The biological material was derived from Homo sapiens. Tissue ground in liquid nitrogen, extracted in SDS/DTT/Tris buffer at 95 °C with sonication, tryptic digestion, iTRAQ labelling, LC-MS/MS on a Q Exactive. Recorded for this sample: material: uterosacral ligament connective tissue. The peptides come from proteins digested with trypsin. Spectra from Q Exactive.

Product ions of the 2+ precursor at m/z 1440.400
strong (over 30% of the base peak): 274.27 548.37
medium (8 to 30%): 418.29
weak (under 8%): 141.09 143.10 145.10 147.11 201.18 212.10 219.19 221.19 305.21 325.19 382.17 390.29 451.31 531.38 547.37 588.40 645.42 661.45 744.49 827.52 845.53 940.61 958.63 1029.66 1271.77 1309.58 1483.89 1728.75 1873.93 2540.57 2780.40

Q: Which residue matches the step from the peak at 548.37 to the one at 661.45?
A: Here the gap is 113.08, a match for leucine or isoleucine (L/I) with its residue mass of 113.08.

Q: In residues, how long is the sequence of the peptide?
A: 23 amino acid residues.

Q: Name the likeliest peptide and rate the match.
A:
* [+304.2054]-LLGGVTIAQGGVLPNIQAVLLPK[+304.2054] - very strong

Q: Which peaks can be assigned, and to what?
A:
* 548.37 = y2
* 418.29 = b1
* 744.49 = b5
* 1483.89 = b13
* 451.31 = y1
* 325.19 = int(LPN)
* 845.53 = b6
* 531.38 = b2
* 305.21 = tag ion
* 645.42 = b4
* 958.63 = b7
* 827.52 = b6-18
* 661.45 = y3
* 1271.77 = b11
* 390.29 = a1
* 1029.66 = b8
* 588.40 = b3
* 940.61 = b7-18